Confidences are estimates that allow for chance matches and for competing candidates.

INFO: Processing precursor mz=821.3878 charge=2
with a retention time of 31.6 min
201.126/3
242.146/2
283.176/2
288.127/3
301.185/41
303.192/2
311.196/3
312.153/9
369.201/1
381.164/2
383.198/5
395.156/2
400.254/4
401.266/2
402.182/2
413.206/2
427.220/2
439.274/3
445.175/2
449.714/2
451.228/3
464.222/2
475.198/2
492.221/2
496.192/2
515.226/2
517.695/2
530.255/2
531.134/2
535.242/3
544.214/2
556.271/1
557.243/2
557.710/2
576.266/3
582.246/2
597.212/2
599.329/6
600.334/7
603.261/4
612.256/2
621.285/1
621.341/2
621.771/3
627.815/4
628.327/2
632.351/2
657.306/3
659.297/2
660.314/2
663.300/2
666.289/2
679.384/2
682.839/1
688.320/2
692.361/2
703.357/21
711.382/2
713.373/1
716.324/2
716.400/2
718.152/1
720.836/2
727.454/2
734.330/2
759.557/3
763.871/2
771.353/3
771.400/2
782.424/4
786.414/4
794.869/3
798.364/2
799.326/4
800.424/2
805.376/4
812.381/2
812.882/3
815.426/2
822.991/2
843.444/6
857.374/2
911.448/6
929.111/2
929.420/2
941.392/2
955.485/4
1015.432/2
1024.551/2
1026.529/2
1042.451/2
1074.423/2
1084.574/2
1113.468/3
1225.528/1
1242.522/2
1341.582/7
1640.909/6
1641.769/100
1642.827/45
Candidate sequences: {"N[+0.9840]TLAC[+57.0215]THGWAEVPGK": "confident"}
Mods: deamidation on N1 and carbamidomethylation on C5
Molecular formula: C71H108N20O23S
Calculated monoisotopic mass: 1640.7617 Da
Explained intensity: 47%
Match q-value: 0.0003
Order not fixed by the main ion series: T2-A4, C5-H7, P13-K15
What each peak is: 301.185 y3 | 400.254 y4 | 600.334 y6 | 786.414 y7 | 843.444 y8 | 621.285 y11 2+ | 763.871 y14 2+ | 799.326 b7 | 1042.451 b9 | 1113.468 b10 | 557.243 b10 2+ | 1242.522 b11 | 621.771 b11 2+ | 1341.582 b12 | 283.176 y3-H2O | 312.153 b3-H2O | 383.198 b4-H2O | 544.214 b5-NH3 | 812.381 prec-H2O 2+ | 812.882 prec-NH3 2+ | 1641.769 prec | 381.164 int. HGW

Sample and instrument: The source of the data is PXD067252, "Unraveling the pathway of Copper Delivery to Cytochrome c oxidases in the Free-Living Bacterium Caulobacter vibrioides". Organism(s): Caulobacter vibrioides NA1000. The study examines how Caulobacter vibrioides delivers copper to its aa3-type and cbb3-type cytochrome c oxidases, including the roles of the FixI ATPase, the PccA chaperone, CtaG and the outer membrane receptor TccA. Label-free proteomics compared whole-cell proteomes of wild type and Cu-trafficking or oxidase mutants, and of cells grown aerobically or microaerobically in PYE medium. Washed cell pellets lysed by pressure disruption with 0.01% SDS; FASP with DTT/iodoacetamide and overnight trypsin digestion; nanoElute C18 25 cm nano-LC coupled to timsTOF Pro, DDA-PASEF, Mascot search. Sample details: strain: NA1000; material: whole cells. The protease here was trypsin. MS instrument: timsTOF Pro.